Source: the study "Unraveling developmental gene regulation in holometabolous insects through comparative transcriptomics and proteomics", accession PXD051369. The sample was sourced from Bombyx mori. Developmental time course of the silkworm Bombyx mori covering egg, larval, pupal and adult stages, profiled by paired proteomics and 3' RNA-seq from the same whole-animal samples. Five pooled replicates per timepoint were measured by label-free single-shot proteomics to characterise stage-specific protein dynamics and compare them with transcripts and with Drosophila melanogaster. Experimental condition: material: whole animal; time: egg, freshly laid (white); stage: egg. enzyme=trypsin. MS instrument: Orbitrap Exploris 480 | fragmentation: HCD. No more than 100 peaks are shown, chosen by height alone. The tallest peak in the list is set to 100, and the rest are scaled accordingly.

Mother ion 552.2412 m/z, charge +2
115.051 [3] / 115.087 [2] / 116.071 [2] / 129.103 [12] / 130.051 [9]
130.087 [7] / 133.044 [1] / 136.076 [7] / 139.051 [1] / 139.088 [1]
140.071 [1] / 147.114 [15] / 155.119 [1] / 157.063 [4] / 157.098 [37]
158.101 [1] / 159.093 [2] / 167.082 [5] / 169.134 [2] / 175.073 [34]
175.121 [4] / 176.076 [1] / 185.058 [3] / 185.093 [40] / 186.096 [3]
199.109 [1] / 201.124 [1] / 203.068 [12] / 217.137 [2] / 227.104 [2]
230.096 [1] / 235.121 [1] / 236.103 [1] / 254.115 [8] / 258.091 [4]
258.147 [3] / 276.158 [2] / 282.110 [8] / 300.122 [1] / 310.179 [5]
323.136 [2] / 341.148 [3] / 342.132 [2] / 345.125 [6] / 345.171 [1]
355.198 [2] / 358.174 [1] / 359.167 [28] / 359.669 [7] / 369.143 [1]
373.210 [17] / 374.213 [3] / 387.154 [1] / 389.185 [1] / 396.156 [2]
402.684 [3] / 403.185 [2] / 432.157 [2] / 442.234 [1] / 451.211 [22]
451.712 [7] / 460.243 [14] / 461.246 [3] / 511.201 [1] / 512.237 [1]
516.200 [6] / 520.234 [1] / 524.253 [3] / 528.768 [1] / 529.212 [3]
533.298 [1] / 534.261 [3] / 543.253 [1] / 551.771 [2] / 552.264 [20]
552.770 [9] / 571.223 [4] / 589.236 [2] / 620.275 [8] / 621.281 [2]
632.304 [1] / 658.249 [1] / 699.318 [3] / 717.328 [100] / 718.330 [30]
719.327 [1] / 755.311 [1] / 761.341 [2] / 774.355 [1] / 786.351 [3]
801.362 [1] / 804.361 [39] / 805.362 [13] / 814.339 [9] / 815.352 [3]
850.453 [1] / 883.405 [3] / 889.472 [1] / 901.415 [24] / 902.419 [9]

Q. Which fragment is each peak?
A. y1 = 147.11, y2 = 276.16, y3 = 373.21, y4 = 460.24, y5 = 620.28, y6 = 717.33, y6²⁺ = 359.17, y7 = 804.36, y7²⁺ = 402.68, y8 = 901.42, y8²⁺ = 451.21, b2 = 203.07, b3 = 300.12, b4 = 387.15, y1-H2O = 129.10, y1-NH3 = 130.09, y2-H2O = 258.15, y3-H2O = 355.20, y4-H2O = 442.23, y6-H2O = 699.32, y7-H2O = 786.35, y8-H2O = 883.41, b2-H2O = 185.06, b3-H2O = 282.11, b4-H2O = 369.14, a2 = 175.07, internal-SP-CO = 157.10, internal-SP-H2O = 167.08, internal-SP = 185.09, internal-PE-CO = 199.11, internal-PE = 227.10, internal-PC(cam)-CO = 230.10, internal-PC(cam) = 258.09, internal-SPC(cam) = 345.13, internal-SPC(cam)S = 432.16, internal-PSPC(cam)S = 529.21, internal-PC(cam)SPE = 571.22, C(cam) immonium = 133.04, internal-SP-CO iso1 = 158.10, a2 iso1 = 176.08, internal-SP iso1 = 186.10, y6²⁺ iso1 = 359.67, y3 iso1 = 374.21, y7²⁺ iso1 = 403.19, y8²⁺ iso1 = 451.71, y4 iso1 = 461.25, y5 iso1 = 621.28, y6 iso1 = 718.33, y6 iso2 = 719.33, y7 iso1 = 805.36, y8 iso1 = 902.42

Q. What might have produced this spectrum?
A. DSPSPC(cam)SPEK
Estimated confidence: high
Not ruled out: none

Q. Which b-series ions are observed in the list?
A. b2, b3 and b4.

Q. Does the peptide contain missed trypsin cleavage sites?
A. No site was missed.